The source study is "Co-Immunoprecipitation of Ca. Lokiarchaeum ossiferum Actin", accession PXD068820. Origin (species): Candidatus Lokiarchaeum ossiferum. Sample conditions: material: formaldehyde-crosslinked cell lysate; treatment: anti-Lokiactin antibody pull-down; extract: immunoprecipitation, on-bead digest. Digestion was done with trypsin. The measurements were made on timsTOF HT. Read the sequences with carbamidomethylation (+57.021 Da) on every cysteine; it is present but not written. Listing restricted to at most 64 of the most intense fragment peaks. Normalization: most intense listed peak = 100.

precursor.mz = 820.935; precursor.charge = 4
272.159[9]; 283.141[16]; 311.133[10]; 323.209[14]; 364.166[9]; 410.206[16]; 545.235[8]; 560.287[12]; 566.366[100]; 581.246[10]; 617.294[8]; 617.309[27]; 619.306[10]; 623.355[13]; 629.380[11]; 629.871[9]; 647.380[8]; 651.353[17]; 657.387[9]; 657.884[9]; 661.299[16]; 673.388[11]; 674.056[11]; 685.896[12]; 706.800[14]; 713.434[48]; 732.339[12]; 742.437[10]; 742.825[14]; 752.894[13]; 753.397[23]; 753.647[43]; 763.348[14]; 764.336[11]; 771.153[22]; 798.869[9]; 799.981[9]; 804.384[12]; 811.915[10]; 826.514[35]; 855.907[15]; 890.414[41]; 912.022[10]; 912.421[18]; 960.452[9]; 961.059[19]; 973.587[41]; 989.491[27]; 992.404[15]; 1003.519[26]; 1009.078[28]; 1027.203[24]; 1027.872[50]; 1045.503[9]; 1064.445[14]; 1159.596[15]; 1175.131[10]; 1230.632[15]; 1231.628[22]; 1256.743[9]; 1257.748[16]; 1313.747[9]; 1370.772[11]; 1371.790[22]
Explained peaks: 566.366 [y5], 713.434 [y6], 826.514 [y7], 973.587 [y8], 1256.743 [y11], 1313.747 [y12], 657.387 [y12^2], 1370.772 [y13], 685.896 [y13^2], 742.437 [y14^2], 912.022 [y17^2], 1009.078 [y19^2], 1175.131 [y22^2], 272.159 [b3], 890.414 [b17-H2O^2], 323.209 [internal PPK], 647.380 [internal PPPELL], 661.299 [internal PSTCSK], 657.884 [y12^2+i]
Matches:
#1 TVAPSTCSKATCPPPELLGGPSVFIFPPKPK, 0.40